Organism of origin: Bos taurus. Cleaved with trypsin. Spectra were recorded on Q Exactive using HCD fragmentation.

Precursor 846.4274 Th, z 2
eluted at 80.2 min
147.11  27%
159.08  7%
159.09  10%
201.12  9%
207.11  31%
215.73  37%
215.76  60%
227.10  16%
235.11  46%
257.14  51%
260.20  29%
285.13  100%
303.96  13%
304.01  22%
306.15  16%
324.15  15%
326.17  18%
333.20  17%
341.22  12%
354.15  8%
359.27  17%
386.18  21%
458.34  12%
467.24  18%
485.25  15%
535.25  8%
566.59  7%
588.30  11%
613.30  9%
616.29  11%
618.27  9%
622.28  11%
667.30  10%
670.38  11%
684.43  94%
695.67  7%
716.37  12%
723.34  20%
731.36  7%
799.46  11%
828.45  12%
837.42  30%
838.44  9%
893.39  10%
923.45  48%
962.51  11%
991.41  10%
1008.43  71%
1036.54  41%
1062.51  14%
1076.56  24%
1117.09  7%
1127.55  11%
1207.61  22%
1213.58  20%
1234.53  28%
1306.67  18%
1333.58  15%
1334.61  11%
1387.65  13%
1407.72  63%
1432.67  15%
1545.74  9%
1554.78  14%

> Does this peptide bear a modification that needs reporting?
No reportable modification.

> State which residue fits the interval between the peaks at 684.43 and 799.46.
The interval measures 115.03 and matches aspartate (D), residue mass 115.03.

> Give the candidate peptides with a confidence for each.
HFTVMNYDPEVVLK, probability 0.99

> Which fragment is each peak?
147.11: y(1)+, 201.12: internal TV, 227.10: internal PE, 257.14: a(2)+, 260.20: y(2)+, 285.13: b(2)+, 326.17: internal PEV, 359.27: y(3)+, 386.18: b(3)+, 458.34: y(4)+, 467.24: b(4)-H2O+, 485.25: b(4)+, 588.30: a(5)+, 616.29: b(5)+, 667.30: b(11)++, 684.43: y(6)+, 799.46: y(7)+, 837.42: precursor-H2O++, 893.39: b(7)+, 962.51: y(8)+, 991.41: b(8)-NH3+, 1008.43: b(8)+, 1076.56: y(9)+, 1207.61: y(10)+, 1234.53: b(10)+, 1306.67: y(11)+, 1333.58: b(11)+, 1407.72: y(12)+, 1432.67: b(12)+, 1545.74: b(13)+, 1554.78: y(13)+

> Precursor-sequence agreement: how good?
Calculation gives m/z 846.4267, hence an error of +0.8 ppm.

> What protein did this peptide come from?
Tubulin tyrosine ligase like 12 (TTLL12, Q08E58), residues 522 to 535.